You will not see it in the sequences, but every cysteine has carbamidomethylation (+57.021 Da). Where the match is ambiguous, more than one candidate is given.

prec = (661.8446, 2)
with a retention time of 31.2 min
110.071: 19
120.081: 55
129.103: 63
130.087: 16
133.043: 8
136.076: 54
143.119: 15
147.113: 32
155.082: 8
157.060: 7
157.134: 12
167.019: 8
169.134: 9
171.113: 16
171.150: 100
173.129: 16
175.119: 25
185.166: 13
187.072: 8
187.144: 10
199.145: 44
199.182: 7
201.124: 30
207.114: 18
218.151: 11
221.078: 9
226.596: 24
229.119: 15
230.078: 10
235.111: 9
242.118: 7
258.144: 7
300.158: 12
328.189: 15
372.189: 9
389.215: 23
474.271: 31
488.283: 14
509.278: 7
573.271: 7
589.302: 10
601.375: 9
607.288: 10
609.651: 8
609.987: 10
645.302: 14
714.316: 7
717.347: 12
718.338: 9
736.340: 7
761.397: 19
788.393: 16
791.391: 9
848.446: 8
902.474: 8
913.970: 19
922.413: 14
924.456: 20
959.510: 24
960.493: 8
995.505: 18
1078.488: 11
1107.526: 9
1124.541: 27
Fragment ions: y1 +K at 147.113 | y3 +NQ at 389.215 | y4 +V at 488.283 | y5 +L at 601.375 | y6 +C at 761.397 | y7 +Y at 924.456 | y8 +A at 995.505 | y9 +E at 1124.541 | b2 +VV at 199.145 | b3 +E at 328.189 | y1-H2O at 129.103 | y1-NH3 at 130.087 | y2-NH3 at 258.144 | y3-NH3 at 372.189 | y9-NH3 at 1107.526 | a2 at 171.150 | int VEA at 300.158 | immonium C(cam) at 133.043 | immonium Y at 136.076
Putative peptide: VVEAYCLVNQK
Confidence: confident
Modified residues: only the fixed ones
Theoretical neutral mass: 1321.6700 Da
Mass error: +3.5 ppm
Explained intensity: 45%
Precursor neutral mass: 1321.675 Da

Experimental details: The sample is from Arabidopsis thaliana. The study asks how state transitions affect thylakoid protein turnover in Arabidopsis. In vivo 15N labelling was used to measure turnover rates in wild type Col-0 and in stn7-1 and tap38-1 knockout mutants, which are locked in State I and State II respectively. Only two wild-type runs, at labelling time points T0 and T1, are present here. Experimental condition: strain: Col-0; genotype: wild type; treatment: 15N metabolic labelling. The proteins underwent trypsin digestion. Instrument and fragmentation method: Orbitrap Exploris 240, HCD.